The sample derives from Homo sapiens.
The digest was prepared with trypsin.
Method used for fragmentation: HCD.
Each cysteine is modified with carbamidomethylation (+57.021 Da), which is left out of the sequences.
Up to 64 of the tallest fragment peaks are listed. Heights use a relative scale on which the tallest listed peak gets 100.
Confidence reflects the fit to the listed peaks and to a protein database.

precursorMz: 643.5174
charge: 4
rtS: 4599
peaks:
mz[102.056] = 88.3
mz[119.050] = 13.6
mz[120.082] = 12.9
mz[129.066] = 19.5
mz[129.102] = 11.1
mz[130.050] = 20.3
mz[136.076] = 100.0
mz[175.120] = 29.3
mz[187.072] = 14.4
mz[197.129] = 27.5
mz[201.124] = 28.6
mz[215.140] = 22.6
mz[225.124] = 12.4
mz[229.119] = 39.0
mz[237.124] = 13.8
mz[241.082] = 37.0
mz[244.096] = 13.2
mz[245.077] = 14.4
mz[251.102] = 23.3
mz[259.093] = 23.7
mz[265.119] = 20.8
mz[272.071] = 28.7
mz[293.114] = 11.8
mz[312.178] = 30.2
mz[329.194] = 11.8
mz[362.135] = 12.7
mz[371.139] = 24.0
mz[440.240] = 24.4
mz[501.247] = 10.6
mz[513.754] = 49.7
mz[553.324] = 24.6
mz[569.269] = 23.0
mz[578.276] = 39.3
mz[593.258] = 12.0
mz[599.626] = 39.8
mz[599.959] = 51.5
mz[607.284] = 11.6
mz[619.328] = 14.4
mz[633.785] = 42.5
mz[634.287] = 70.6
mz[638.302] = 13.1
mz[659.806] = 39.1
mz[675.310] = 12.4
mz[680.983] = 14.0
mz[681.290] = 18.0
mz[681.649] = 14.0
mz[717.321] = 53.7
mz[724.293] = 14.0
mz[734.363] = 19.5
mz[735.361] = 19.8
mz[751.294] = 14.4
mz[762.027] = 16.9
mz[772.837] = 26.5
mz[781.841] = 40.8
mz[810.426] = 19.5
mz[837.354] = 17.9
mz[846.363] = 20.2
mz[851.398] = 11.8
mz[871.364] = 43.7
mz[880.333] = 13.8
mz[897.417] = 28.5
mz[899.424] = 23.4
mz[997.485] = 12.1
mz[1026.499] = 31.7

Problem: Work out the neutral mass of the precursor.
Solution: 2570.040 Da, which is the difference m/z − 1.00728 multiplied by 4.

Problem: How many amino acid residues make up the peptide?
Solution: 21 residues in total.

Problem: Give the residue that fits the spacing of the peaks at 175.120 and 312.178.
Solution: The peaks are 137.058 apart, matching histidine (H) with residue mass 137.059.

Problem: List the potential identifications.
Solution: YTDQGGEEEEDYESEEQLQHR 99%

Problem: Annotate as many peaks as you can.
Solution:
| m/z | ion |
|---|---|
| 102.06 | imm. E |
| 136.08 | imm. Y |
| 175.12 | y1 |
| 237.12 | a2 |
| 244.10 | internal GGE |
| 265.12 | b2 |
| 312.18 | y2 |
| 362.14 | b3-H2O |
| 440.24 | y3 |
| 513.75 | y8(2+) |
| 553.32 | y4 |
| 569.27 | y9-H2O(2+) |
| 578.28 | y9(2+) |
| 659.81 | y10(2+) |
| 717.32 | y11(2+) |
| 751.29 | b7 |
| 772.84 | y12-H2O(2+) |
| 781.84 | y12(2+) |
| 810.43 | y6 |
| 837.35 | y13-H2O(2+) |
| 846.36 | y13(2+) |
| 880.33 | b8 |
| 1026.50 | y8 |

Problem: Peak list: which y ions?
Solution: y1, y2, y3, y4, y6, y8, y9, y10, y11, y12 and y13.

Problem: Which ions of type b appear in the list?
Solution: b2, b7 and b8.

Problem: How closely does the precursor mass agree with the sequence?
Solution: Against the calculated m/z of 643.5152, the error is +3.4 ppm.

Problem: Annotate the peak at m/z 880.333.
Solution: m/z: 880.333 | Ion: b8 | Description: the first 8 residues (YTDQGGEE), charge 1+